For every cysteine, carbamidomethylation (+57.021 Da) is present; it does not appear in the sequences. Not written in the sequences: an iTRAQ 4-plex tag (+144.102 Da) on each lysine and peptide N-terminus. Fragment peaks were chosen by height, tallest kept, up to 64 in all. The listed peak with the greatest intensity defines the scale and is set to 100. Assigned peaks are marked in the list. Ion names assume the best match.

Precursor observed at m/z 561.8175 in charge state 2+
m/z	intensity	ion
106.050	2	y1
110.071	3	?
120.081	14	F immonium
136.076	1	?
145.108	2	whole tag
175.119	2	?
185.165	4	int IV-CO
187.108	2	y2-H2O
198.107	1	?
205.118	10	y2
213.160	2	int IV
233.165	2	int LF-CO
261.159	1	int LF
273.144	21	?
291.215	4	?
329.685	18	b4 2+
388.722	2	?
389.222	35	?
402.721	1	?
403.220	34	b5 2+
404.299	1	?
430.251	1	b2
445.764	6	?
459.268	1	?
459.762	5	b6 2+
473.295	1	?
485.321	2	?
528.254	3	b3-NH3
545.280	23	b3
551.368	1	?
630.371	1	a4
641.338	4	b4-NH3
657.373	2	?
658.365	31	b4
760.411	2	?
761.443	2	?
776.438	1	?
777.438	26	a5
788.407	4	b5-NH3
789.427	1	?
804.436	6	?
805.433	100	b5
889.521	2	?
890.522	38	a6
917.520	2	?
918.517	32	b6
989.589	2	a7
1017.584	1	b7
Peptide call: REDLFIVS 99%
Mods: only the fixed ones | Chemical formula: C48[13C]3H83N12[15N]O15 | Calculated mass: 1121.6203 Da | Explained intensity: 78% | Bond coverage: 6 of 7 | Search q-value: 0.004 | Observed mass: 1121.620 Da | Cleavage: one end was not made by the enzyme | Order taken from the database: R1-E2

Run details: The sample analysed here came from Mus musculus. Sample conditions: material: sperm; itraq mix: Cmtm4 knockout and wild type. Protease used: trypsin. Run on Q Exactive.